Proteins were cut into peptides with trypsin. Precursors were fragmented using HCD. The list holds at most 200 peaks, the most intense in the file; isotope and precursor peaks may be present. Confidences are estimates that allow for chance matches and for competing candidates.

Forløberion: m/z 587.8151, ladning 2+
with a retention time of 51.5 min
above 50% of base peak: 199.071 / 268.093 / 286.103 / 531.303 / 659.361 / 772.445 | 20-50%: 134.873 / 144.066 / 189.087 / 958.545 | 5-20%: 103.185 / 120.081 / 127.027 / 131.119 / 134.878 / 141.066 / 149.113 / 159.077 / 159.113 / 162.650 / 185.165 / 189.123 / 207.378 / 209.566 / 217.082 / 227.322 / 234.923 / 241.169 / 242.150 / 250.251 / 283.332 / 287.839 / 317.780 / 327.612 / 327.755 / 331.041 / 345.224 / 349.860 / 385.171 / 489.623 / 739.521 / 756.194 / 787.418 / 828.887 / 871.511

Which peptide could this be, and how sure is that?
DTSVLQWRVA (confidence 99%)

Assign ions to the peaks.
189.123 [y2+] | 345.224 [y3+] | 531.303 [y4+] | 659.361 [y5+] | 772.445 [y6+] | 871.511 [y7+] | 958.545 [y8+] | 217.082 [b2+] | 199.071 [b2-H2O+] | 286.103 [b3-H2O+] | 385.171 [b4-H2O+] | 189.087 [a2+] | 242.150 [internal LQ]

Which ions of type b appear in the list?
b2.

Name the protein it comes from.
Echinoderm microtubule-associated protein-like 2 (Eml2, Q7TNG5), residues 640 to 649.

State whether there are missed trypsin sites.
The count is 1, after R8.